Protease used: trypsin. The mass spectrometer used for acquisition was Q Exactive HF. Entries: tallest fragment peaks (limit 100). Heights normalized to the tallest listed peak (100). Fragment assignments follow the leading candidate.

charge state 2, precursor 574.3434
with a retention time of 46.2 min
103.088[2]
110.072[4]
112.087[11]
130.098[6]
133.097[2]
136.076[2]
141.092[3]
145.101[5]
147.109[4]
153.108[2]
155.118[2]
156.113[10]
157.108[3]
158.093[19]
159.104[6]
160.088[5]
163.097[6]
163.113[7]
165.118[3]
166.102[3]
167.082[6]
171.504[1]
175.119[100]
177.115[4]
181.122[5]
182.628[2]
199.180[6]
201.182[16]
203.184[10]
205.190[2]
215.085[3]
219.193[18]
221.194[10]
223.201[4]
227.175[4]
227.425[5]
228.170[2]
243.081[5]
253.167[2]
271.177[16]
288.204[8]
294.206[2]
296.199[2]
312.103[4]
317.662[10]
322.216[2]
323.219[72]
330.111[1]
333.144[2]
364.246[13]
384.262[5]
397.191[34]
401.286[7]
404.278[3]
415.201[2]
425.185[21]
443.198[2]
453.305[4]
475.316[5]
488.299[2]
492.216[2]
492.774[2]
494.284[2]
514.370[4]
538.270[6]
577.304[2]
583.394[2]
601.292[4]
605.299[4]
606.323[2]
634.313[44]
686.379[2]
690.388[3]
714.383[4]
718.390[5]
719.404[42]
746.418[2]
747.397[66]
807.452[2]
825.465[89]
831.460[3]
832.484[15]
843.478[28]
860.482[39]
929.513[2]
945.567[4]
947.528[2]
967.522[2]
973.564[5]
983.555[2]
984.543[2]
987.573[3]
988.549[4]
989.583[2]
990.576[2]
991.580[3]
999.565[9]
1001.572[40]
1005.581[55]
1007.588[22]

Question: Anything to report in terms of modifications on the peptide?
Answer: Yes. To report: oxidation on M4.

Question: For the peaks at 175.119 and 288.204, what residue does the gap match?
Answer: The separation is 113.085, consistent with leucine or isoleucine (L/I) at residue mass 113.084.

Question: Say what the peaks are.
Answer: {"y1": 175.119, "y2": 288.204, "y3": 401.286, "y4": 514.370, "y8": 991.580, "b5": 634.313, "b5²⁺": 317.662, "b6": 747.397, "b7": 860.482, "b8": 973.564, "y1-H2O": 157.108, "y1-NH3": 158.093, "y2-NH3": 271.177, "y3-NH3": 384.262, "y5-H2O": 583.394, "a6": 719.404, "a7": 832.484, "a8": 945.567, "imm. R-NH3": 112.087}

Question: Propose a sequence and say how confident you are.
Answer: {"RRSM(+15.99)SLLLR": "very likely"}